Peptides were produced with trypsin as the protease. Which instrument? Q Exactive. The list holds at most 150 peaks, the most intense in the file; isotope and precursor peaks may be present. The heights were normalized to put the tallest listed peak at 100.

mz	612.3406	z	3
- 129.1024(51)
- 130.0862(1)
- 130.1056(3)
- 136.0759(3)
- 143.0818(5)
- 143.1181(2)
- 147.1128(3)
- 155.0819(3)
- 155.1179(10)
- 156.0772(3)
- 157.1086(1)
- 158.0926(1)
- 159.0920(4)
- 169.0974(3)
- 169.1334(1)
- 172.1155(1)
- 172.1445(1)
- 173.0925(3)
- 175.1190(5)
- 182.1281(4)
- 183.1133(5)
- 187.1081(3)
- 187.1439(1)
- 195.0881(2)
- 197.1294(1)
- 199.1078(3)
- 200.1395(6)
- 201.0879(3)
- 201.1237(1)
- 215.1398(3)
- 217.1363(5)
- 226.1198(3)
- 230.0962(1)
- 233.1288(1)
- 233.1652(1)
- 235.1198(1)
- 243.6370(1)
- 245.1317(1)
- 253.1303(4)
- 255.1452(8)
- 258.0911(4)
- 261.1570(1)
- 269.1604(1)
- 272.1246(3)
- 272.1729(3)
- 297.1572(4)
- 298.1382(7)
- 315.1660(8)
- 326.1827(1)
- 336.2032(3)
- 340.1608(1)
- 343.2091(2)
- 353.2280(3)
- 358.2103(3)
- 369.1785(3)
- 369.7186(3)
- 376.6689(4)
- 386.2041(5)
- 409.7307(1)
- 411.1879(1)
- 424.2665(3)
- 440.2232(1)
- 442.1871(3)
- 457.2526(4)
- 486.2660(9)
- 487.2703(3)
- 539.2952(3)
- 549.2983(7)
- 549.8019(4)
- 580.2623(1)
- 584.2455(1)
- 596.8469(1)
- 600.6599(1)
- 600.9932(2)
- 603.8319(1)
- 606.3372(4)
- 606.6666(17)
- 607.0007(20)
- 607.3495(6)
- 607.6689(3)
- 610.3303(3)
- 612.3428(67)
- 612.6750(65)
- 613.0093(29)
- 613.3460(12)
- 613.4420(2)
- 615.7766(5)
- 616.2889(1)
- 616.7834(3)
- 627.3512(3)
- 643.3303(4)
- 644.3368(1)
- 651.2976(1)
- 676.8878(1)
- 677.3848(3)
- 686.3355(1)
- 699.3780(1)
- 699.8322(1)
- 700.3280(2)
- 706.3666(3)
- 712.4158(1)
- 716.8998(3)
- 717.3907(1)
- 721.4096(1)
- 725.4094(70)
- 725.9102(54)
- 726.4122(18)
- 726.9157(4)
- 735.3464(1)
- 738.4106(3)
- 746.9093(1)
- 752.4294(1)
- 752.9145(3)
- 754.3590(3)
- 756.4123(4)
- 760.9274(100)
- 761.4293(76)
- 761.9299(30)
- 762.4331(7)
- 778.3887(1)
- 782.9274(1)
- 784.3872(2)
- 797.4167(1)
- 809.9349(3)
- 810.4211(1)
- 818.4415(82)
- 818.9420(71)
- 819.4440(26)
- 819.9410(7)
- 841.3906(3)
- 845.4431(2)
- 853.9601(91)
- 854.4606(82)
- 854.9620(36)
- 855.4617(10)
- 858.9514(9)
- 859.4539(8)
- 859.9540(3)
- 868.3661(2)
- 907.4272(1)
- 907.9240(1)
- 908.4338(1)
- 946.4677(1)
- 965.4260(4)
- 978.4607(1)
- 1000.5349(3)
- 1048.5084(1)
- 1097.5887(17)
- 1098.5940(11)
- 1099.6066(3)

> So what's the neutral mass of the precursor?
It is 1834.000 Da, since (m/z − 1.00728) × 3 gives that value.

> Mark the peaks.
y1 at 175.1190 | y2 at 272.1729 | y3 at 343.2091 | y4 at 457.2526 | y5 at 643.3303 | y6 at 756.4123 | y8 at 1000.5349 | y9 at 1097.5887 | y9²⁺ at 549.2983 | y10²⁺ at 627.3512 | y11²⁺ at 676.8878 | y12²⁺ at 725.4094 | y13²⁺ at 760.9274 | y14²⁺ at 818.4415 | y15²⁺ at 853.9601 | b2 at 200.1395 | b3 at 315.1660 | b4 at 386.2041 | b7²⁺ at 369.7186 | b11²⁺ at 596.8469 | b13²⁺ at 746.9093 | y1-H2O at 157.1086 | y1-NH3 at 158.0926 | y2-NH3 at 255.1452 | y3-NH3 at 326.1827 | y4-NH3 at 440.2232 | y12-NH3²⁺ at 716.8998 | y14-NH3²⁺ at 809.9349 | y15-NH3²⁺ at 845.4431 | b2-H2O at 182.1281 | b2-NH3 at 183.1133 | b3-H2O at 297.1572 | b3-NH3 at 298.1382 | b4-NH3 at 369.1785 | b5-H2O²⁺ at 233.1288 | b8-NH3²⁺ at 409.7307 | a2 at 172.1445 | a4 at 358.2103 | prec-H2O³⁺ at 606.3372 | prec-NH3³⁺ at 606.6666 | prec³⁺ at 612.3428 | internal AP at 169.0974 | internal PV-CO at 169.1334 | internal PV at 197.1294 | internal PVR at 353.2280 | internal APVR at 424.2665 | imm(W) at 159.0920 | y9²⁺ isotope at 549.8019 | prec-NH3³⁺ isotope at 607.0007 | prec³⁺ isotope at 612.6750 | prec³⁺ 2nd isotope at 613.0093 | prec³⁺ 3rd isotope at 613.3460 | y5 isotope at 644.3368 | y12²⁺ isotope at 725.9102 | y12²⁺ 2nd isotope at 726.4122 | y12²⁺ 3rd isotope at 726.9157 | y13²⁺ isotope at 761.4293 | y13²⁺ 2nd isotope at 761.9299 | y13²⁺ 3rd isotope at 762.4331 | y14²⁺ isotope at 818.9420 | y14²⁺ 2nd isotope at 819.4440 | y14²⁺ 3rd isotope at 819.9410 | y15²⁺ isotope at 854.4606 | y15²⁺ 2nd isotope at 854.9620 | y15²⁺ 3rd isotope at 855.4617 | y9 isotope at 1098.5940 | y9 2nd isotope at 1099.6066

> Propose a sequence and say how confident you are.
KADAPVRPPFLWNAPR
Reliability: 99%
Could also be: none close

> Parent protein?
Cytochrome c domain-containing protein (F7D13_10705, A0ABX6EJY8, Methylocystis rosea), residues 238 to 253 (other genes whose proteins hold it: 1).